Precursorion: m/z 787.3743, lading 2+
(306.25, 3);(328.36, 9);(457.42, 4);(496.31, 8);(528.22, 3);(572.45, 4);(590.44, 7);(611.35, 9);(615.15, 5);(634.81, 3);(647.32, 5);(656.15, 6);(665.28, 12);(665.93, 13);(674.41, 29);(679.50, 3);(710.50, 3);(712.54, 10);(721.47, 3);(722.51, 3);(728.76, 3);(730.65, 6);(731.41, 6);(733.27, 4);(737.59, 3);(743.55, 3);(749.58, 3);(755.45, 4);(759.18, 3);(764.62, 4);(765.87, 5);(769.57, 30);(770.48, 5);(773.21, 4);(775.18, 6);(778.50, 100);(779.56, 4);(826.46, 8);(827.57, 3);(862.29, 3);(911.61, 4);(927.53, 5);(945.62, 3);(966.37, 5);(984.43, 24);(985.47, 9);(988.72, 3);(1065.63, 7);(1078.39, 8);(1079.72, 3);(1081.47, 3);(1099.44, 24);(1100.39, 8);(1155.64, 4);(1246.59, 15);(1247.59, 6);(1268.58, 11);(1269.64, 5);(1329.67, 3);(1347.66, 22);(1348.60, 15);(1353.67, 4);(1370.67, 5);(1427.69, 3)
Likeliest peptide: ILTFDGTNTDYEGK (confidence 0.99)
PTMs: none
Theoretical neutral mass: 1572.7308 Da
Precursor mass error: +2.1 ppm
Intensity explained: 65%
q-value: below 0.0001
Measured neutral mass: 1572.734 Da
Stretches of unproven order: Y11-E12
Ions assigned: {"328.36": "b3", "457.42": "b4-H2O", "496.31": "y4", "572.45": "b5-H2O", "590.44": "b5", "611.35": "y5", "647.32": "b6", "665.28": "y12-H2O 2+", "674.41": "y12 2+", "712.54": "y6", "778.50": "prec-H2O 2+", "826.46": "y7", "827.57": "y7 isotope", "927.53": "y8", "945.62": "b9-H2O", "984.43": "y9", "985.47": "y9 isotope", "1081.47": "y10-H2O", "1099.44": "y10", "1100.39": "y10 isotope", "1246.59": "y11", "1247.59": "y11 isotope", "1329.67": "y12-H2O", "1347.66": "y12", "1348.60": "y12 isotope", "1353.67": "b12-NH3", "1370.67": "b12", "1427.69": "b13"}

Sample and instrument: The study's record names Bathymodiolus thermophilus and Bathymodiolus azoricus. Sample conditions: material: gill tissue. The proteins were cleaved with trypsin. Fragment tolerance: 0.5 m/z.